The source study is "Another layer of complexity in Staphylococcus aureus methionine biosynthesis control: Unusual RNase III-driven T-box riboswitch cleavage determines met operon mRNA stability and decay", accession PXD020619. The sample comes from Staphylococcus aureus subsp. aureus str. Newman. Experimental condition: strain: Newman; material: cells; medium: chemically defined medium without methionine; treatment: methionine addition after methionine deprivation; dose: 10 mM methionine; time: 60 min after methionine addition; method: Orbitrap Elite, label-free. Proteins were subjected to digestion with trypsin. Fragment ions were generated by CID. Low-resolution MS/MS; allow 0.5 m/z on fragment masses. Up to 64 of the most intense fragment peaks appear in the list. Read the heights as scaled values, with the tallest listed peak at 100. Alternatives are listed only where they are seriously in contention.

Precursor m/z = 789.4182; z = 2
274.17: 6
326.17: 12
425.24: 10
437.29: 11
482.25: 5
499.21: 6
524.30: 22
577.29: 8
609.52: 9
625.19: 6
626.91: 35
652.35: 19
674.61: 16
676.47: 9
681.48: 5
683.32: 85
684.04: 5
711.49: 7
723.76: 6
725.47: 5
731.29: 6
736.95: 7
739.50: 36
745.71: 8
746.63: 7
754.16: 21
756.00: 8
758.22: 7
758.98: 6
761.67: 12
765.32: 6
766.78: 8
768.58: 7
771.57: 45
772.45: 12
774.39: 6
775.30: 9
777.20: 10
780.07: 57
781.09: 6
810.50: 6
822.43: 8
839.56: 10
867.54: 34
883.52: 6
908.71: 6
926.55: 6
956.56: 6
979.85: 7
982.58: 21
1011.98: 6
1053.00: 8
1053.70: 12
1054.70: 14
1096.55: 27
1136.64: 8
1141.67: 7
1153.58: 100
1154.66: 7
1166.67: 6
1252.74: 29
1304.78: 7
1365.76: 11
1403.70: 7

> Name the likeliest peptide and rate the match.
#1 VILVGNDGASQSYVR - 99%

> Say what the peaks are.
y2 274.17; b3 326.17; b4 or y8-H2O 2+ 425.24; y3 437.29; y4 524.30; y11 2+ 577.29; y12 2+ 626.91; y5 652.35; y13-H2O 2+ 674.61; y13 2+ 683.32; b7 711.49; y6 739.50; b8 768.58; prec-H2O 2+ 780.07; y7 810.50; b9-NH3 822.43; b9 839.56; y8 867.54; b10 926.55; y9 982.58; b11 1054.70; y10 1096.55; y11-NH3 1136.64; b12 1141.67; y11 1153.58; y11 iso1 1154.66; y12 1252.74; b13 1304.78; y13 1365.76; b14 1403.70